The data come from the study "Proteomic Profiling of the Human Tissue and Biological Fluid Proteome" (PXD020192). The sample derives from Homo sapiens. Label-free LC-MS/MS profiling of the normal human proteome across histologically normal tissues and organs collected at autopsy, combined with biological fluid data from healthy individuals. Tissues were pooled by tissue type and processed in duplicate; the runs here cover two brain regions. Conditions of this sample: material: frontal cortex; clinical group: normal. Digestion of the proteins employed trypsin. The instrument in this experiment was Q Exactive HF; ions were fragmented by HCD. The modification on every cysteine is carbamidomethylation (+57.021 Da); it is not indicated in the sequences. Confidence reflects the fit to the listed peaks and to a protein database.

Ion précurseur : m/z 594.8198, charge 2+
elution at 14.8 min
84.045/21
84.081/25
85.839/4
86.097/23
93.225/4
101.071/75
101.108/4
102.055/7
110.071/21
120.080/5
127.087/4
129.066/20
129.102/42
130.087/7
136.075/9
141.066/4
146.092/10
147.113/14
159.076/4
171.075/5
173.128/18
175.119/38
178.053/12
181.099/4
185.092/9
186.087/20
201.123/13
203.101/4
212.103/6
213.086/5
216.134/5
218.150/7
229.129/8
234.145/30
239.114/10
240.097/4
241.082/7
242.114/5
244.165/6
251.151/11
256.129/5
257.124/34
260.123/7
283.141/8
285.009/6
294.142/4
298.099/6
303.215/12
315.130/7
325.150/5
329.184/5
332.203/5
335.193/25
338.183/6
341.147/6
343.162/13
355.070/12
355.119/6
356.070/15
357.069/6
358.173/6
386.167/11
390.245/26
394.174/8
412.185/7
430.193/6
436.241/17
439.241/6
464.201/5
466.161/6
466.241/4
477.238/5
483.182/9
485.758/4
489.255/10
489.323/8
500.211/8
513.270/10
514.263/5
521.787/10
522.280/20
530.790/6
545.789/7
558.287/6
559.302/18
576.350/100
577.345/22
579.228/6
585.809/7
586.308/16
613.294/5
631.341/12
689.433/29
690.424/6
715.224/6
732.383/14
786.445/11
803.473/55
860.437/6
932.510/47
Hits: {"AGQENISVSKR": "high, 99%"}
Formula: C48H85N17O18
Calculated mass: 1187.6258 Da
Mass error: -0.7 ppm
Share of listed intensity explained: 56%
Bond coverage: 9 of 10
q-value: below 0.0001
Precursor neutral mass: 1187.625 Da
Order not fixed by the main ion series: S7-V8
Peaks accounted for: y1 175.12, y2 303.22, y3 390.25, y5 576.35, y6 689.43, y7 803.47, y8 932.51, y9++ 530.79, y10++ 559.30, b2 129.07, b3 257.12, b4 386.17, b5 500.21, b6 613.29, y7-NH3 786.45, y9-H2O++ 521.79, y9-NH3++ 522.28, b3-H2O 239.11, b3-NH3 240.10, b5-NH3 483.18, a2 101.07, a3 229.13, a4 358.17, prec-H2O++ 585.81, prec-NH3++ 586.31, internal-IS-CO 173.13, internal-GQ 186.09, internal-IS 201.12, internal-SK 216.13, internal-GQE 315.13, Imm-E-H2O 84.05, Imm-K-NH3 84.08, Imm-L/I 86.10, Imm-K 101.11, Imm-E 102.06